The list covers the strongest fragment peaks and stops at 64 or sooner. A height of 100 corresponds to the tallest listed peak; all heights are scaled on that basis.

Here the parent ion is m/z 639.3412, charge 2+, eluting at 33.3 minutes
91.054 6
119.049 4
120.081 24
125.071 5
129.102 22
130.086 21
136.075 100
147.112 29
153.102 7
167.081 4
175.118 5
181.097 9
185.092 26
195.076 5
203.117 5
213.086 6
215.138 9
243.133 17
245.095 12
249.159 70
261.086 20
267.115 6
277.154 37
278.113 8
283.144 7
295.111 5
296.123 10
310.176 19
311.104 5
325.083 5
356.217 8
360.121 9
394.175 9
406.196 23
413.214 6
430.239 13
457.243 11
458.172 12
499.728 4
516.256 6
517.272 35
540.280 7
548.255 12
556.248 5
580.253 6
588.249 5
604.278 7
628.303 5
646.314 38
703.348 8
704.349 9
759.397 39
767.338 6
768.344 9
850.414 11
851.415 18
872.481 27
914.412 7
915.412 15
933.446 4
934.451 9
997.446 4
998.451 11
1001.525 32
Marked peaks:
175.118: y1+
430.239: y4+
517.272: y5+
646.314: y6+
759.397: y7+
872.481: y8+
1001.525: y9+
277.154: b2+
406.196: b3+
413.214: y4-NH3+
628.303: y6-H2O+
249.159: a2+
167.081: SP-H2O internal
185.092: SP internal
215.138: LE-CO internal
243.133: LE internal
356.217: LEL internal
136.075: imm Y
Candidate peptides:
- YLELLESPTGR	almost certain, 99%
PTMs: none; Formula: C57H92N14O19; Monoisotopic mass: 1276.6663 Da; Mass error: +1.2 ppm; Intensity explained: 53%; Bonds covered: 7 of 10; From protein: Imaginal disk growth factor 6 (Idgf6, Q23997); Location: 131-141; Neutral mass: 1276.668 Da

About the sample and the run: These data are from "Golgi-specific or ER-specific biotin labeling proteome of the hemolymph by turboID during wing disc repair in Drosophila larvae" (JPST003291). The sample analysed here came from Drosophila melanogaster. The study asks which fat body-derived humoral proteins, secreted through the Golgi, support wing imaginal disc repair in Drosophila larvae. Golgi-targeted (Mgat2-V5-TurboID), ER-targeted (BirA*G3-ER) or cytosolic (V5-TurboID) biotin ligases were expressed in the fat body. Biotinylated hemolymph proteins were profiled at 0 h and 6 h after genetic wing disc ablation, or without ablation, in three biological replicates. Recorded for this sample: material: larval hemolymph; genotype: fat body Mgat2-V5-TurboID (Golgi-targeted); treatment: wing disc ablation. Digestion was done with trypsin. The peptide ions were fragmented by HCD; the mass spectrometer was Q Exactive.